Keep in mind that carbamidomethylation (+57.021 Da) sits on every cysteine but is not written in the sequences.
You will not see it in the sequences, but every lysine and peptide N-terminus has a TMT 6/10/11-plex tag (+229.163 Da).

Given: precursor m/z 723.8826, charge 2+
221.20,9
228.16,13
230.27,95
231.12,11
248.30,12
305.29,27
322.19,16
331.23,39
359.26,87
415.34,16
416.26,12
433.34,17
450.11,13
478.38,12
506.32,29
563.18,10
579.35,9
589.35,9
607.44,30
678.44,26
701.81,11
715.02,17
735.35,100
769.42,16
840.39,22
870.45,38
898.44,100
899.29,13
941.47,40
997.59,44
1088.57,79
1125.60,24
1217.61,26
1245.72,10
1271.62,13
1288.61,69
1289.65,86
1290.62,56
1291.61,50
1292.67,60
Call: EFTAGYVQFR (prob. 0.99)
Elemental formula: C65[13C]4H100N15[15N]O18 | Theoretical neutral mass: 1445.7506 Da | Precursor error: +0.0 ppm | Explained intensity: 52% | Bond coverage: 8 of 9 | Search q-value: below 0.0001 | Measured neutral mass: 1445.751 Da
Annotation:
m/z 322.19: y(2)
m/z 769.42: y(6)
m/z 840.39: y(7)
m/z 941.47: y(8)
m/z 1088.57: y(9)
m/z 359.26: b(1)
m/z 506.32: b(2)
m/z 607.44: b(3)
m/z 678.44: b(4)
m/z 735.35: b(5)
m/z 898.44: b(6)
m/z 997.59: b(7)
m/z 1125.60: b(8)
m/z 589.35: b(3)-H2O
m/z 331.23: a(1)
m/z 478.38: a(2)
m/z 579.35: a(3)
m/z 715.02: precursor-H2O++
m/z 899.29: b(6) isotope

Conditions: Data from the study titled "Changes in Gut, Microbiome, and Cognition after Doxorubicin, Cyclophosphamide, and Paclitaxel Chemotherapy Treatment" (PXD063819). Species sampled: Mus musculus. Digestion: trypsin. Spectra from Orbitrap Eclipse. Fragments were measured at unit resolution, so match them within 0.5 m/z.